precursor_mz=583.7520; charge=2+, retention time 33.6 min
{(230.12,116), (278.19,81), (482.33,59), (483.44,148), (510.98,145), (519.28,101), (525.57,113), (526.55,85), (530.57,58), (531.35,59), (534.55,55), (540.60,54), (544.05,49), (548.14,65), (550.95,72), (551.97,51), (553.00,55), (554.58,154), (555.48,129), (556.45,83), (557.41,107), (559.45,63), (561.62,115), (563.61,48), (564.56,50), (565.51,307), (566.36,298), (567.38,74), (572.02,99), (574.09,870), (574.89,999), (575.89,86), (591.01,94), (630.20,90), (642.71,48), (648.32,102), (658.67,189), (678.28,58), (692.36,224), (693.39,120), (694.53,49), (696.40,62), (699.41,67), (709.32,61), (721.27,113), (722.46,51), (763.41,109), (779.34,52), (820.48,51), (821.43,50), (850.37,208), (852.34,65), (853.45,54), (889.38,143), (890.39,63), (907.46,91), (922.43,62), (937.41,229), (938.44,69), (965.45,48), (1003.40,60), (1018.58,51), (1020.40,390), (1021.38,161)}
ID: NDSSDEKLMQ (99%)
Modified residues: none; Elemental formula: C45H75N13O21S; Error: -2.3 ppm; Explained intensity: 36%
Matched peaks:
mz,ion
230.12,b2
278.19,y2
519.28,y4
574.89,precursor-H2O++
630.20,b6-H2O
648.32,y5
763.41,y6
850.37,y7
889.38,b8
890.39,b8 iso1
937.41,y8
938.44,y8 iso1
1003.40,b9-NH3
1020.40,b9
1021.38,b9 iso1

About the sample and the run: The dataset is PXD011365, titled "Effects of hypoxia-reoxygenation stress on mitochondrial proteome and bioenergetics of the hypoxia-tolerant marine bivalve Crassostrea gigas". The analysed material came from Magallana gigas. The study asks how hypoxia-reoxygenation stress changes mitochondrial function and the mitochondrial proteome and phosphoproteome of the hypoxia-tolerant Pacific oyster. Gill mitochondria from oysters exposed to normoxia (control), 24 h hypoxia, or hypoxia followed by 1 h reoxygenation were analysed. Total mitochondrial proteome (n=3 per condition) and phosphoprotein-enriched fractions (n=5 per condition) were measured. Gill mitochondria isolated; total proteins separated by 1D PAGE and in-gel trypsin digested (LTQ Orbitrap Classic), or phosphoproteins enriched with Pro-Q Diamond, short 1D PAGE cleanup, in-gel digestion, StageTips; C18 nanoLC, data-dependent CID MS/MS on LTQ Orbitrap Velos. Sample conditions: material: gill mitochondria; extract: phosphoprotein-enriched mitochondrial proteins. Digestion enzyme: trypsin. Acquired with CID fragmentation. Fragment tolerance: 0.5 m/z.